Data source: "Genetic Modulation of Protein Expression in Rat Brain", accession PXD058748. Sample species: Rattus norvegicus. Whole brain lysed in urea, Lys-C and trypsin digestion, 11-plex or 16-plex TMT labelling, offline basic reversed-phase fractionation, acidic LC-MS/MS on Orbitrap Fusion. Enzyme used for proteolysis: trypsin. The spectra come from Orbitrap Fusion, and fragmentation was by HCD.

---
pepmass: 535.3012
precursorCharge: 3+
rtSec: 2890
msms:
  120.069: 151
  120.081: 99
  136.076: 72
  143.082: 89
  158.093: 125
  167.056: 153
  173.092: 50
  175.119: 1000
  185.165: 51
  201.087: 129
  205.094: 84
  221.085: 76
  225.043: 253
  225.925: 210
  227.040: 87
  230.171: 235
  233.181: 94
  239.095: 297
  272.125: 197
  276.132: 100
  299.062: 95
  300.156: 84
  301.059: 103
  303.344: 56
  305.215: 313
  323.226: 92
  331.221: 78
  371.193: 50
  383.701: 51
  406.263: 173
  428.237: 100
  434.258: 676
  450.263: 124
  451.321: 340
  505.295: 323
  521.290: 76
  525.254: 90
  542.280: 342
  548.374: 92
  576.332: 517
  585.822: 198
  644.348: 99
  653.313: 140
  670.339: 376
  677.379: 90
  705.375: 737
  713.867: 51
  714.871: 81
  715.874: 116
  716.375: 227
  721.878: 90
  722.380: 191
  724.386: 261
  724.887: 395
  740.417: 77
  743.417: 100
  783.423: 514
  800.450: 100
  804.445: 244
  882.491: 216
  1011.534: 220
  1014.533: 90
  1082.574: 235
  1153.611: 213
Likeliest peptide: (tmtpro)-EAAEVLQNNRR
How sure: high, 99%
Formula: C60[13C]7H115N21[15N]2O22
Monoisotopic mass: 1602.8763 Da
Precursor error: +3.4 ppm
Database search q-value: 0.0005
Neutral mass: 1602.882 Da
Residues whose order the peaks leave open: L6-N9
Peak labels: 175.119 (y1); 331.221 (y2); 800.450 (y6); 450.263 (y7^2); 585.822 (y10^2); 434.258 (b1); 505.295 (b2); 576.332 (b3); 705.375 (b4); 804.445 (b5); 158.093 (y1-NH3); 428.237 (y3-NH3); 542.280 (y4-NH3); 670.339 (y5-NH3); 783.423 (y6-NH3); 882.491 (y7-NH3); 1011.534 (y8-NH3); 1082.574 (y9-NH3); 1153.611 (y10-NH3); 406.263 (a1); 677.379 (a4); 143.082 (int(AA)); 173.092 (int(AE-CO)); 201.087 (int(AE)); 272.125 (int(AAE)); 300.156 (int(AEV)); 371.193 (int(AAEV)); 305.215 (intact tag)